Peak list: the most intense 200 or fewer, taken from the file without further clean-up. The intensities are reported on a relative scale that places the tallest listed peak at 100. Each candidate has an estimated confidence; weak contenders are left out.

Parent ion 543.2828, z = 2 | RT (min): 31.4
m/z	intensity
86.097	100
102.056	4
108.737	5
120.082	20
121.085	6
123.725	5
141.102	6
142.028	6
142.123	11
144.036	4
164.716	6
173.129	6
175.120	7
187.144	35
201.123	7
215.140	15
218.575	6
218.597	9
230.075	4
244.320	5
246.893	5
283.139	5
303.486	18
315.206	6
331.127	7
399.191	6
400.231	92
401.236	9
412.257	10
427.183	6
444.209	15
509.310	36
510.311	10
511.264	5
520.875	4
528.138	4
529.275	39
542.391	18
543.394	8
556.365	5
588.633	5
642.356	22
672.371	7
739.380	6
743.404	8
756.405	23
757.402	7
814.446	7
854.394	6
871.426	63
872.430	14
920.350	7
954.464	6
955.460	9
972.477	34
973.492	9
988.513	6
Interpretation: ITDNLEPGAR
Estimated confidence: almost certain
Calculated monoisotopic mass: 1084.5513 Da
Explained intensity: 64%
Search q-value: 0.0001
Observed mass: 1084.551 Da
Order taken from the database: P7-A9
Peak assignments:
  86.097 imm(L/I)
  102.056 imm(E)
  175.120 y1
  187.144 a2
  215.140 b2
  331.127 int(TDN)
  400.231 y4
  401.236 y4 iso1
  427.183 b4-NH3
  444.209 b4
  511.264 y5-H2O
  529.275 y5
  642.356 y6
  739.380 y7-NH3
  756.405 y7
  757.402 y7 iso1
  854.394 y8-NH3
  871.426 y8
  872.430 y8 iso1
  954.464 y9-H2O
  955.460 y9-NH3
  972.477 y9

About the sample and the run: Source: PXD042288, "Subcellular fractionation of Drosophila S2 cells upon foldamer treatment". Sample organism: Drosophila melanogaster. The study examines how synthetic foldamers that mimic double-stranded DNA affect the chromatin-bound proteome, with a focus on interference with the origin recognition complex. Drosophila cells were grown with 10 µM foldamer or without foldamer for 48 h, then separated into subcellular fractions for proteomic comparison. Sample conditions: material: cultured cells; medium: Schneider's Drosophila medium; time: 48 h. The protease used was trypsin. These are HCD spectra acquired on Q Exactive HF.